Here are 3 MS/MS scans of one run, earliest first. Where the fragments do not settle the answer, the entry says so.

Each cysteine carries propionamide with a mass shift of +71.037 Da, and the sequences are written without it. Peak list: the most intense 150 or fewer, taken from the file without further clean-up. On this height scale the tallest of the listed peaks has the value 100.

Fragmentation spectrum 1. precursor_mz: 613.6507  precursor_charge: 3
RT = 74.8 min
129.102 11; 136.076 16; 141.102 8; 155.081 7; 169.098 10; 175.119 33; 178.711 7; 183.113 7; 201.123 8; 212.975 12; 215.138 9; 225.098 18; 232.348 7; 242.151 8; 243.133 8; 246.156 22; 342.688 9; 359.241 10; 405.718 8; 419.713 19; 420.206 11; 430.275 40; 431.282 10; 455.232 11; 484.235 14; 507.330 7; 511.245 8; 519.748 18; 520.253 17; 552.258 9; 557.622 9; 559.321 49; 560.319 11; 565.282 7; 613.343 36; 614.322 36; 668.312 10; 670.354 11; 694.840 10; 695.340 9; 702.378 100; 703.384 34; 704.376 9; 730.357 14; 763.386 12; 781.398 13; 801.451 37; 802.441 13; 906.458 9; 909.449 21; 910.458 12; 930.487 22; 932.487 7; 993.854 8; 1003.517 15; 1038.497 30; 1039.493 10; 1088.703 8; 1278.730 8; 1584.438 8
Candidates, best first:
1. APGGHFTLQEVE(me)EALAR (confidence 0.90)
Calculated monoisotopic mass: 1837.9323 Da
Fragment assignments:
175.119 y1
246.156 y2
359.241 y3
430.275 y4
559.321 y5
702.378 y6
801.451 y7
930.487 y8
557.622 y15³⁺
169.098 b2
420.206 b5
668.312 b7
781.398 b8
909.449 b9
455.232 b9²⁺
1038.497 b10
519.748 b10²⁺
342.688 y6-H2O²⁺
763.386 b8-H2O
511.245 b10-NH3²⁺
141.102 a2
155.081 internal PG
215.138 internal TL
242.151 internal LQ
243.133 internal VE(me)
431.282 y4 isotope
520.253 b10²⁺ isotope
560.319 y5 isotope
703.384 y6 isotope
910.458 b9 isotope
1039.493 b10 isotope

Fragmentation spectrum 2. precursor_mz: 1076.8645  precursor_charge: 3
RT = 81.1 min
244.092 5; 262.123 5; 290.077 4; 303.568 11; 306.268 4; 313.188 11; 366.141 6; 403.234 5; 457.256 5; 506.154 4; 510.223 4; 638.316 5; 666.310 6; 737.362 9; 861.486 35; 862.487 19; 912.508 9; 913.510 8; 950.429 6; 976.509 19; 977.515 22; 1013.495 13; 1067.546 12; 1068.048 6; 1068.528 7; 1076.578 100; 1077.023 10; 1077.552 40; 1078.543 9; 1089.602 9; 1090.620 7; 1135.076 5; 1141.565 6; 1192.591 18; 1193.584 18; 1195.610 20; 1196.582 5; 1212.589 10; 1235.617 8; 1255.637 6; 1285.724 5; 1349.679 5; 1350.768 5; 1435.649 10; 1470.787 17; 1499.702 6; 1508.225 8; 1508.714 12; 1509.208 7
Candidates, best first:
1. VLSTNTDNNIGGTHFTETLAQYLASEFQR selected as M+1 (confidence 0.80)
Fragment assignments:
666.310 y5
737.362 y6
1013.495 y8
1141.565 y9
1212.589 y10
1078.543 y19²⁺
1135.076 y20²⁺
1508.225 y27²⁺
1499.702 y27-NH3²⁺
1508.714 y27²⁺ isotope
1509.208 y27²⁺ 2nd isotope

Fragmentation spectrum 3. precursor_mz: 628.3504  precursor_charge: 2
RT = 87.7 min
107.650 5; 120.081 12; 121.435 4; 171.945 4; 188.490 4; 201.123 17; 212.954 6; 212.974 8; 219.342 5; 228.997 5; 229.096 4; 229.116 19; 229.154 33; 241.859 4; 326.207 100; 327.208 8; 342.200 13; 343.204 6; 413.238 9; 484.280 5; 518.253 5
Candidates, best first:
1. DLLAADIFAPPI (confidence 0.99)
Calculated monoisotopic mass: 1254.6860 Da
Fragment assignments:
229.154 y2
326.207 y3
229.116 b2
342.200 b3
413.238 b4
484.280 b5
201.123 a2
120.081 immonium F
327.208 y3 isotope
343.204 b3 isotope

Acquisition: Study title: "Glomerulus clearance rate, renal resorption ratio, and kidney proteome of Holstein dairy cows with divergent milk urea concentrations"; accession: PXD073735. Taxonomy: Bos taurus. Experimental condition: strain: German Holstein; material: kidney cortex and medulla; medium: total mixed ration, 15% crude protein. For digestion, trypsin was used. Analysis was carried out on Q Exactive HF.